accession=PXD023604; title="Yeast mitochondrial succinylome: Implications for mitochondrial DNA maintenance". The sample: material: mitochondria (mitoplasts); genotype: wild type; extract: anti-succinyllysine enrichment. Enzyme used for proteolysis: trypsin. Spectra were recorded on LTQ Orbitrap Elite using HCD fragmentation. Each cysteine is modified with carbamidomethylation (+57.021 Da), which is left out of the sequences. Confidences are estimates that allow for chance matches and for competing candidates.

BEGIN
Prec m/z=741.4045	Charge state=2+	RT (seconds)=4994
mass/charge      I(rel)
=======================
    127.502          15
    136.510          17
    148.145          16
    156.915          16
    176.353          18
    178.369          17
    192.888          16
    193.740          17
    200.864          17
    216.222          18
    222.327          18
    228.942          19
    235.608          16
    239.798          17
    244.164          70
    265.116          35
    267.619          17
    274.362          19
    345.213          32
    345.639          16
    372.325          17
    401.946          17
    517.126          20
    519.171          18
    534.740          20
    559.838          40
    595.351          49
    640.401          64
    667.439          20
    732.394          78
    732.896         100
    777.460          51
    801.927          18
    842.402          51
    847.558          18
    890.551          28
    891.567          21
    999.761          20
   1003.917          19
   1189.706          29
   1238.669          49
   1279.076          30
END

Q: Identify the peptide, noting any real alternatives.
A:
- EYAK[+100.0160]LHPVVTPK: 99%

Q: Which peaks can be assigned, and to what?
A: 244.164: y2, 345.213: y3, 640.401: y6, 777.460: y7, 890.551: y8, 595.351: y10++, 842.402: b6, 265.116: a2, 732.394: precursor-H2O++, 732.896: precursor-NH3++

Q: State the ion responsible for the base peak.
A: The peak at m/z 732.896 comes from precursor-NH3++, that is, the whole peptide after loss of ammonia.

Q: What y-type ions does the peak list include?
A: y2, y3, y6, y7, y8 and y10.